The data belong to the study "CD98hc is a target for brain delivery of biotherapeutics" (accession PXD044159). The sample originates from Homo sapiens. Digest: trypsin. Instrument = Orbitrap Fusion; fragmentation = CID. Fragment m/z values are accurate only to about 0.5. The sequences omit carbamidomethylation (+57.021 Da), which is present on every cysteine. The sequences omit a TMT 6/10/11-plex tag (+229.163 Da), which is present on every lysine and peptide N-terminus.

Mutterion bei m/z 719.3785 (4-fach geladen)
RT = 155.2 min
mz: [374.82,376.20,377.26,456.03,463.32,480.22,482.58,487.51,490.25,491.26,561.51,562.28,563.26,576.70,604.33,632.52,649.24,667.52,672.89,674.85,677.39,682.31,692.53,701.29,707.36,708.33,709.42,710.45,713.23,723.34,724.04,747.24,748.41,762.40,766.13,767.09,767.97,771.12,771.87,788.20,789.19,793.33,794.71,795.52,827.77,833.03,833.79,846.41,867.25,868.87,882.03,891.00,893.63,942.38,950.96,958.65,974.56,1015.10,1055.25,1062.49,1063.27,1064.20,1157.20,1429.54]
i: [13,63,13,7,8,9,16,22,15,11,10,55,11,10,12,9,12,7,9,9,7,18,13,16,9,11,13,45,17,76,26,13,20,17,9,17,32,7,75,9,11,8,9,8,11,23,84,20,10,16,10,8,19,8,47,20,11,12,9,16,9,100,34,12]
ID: GDVMDVIEKPENDPEWWK
Certainty: 0.99
Elemental formula: C122[13C]12H203N26[15N]3O38S
Error: -1.0 ppm
Share of listed intensity explained: 52%
Cleavages seen: 10 of 17
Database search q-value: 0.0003
Precursor neutral mass: 2873.485 Da
Order not shown by the fragments: G1-D5, E8-K9, E11-N12, P14-E15
Fragment matches:
376.20,y1
562.28,y2
748.41,y3
974.56,y5
1429.54,y9
958.65,y11++
1015.10,y12++
677.39,y12+++
710.45,y13+++
747.24,b5
846.41,b6
723.34,b9++
771.87,b10++
893.63,b12++
950.96,b13++
1064.20,b15++
1157.20,b16++
604.33,a4
377.26,y1 iso1
563.26,y2 iso1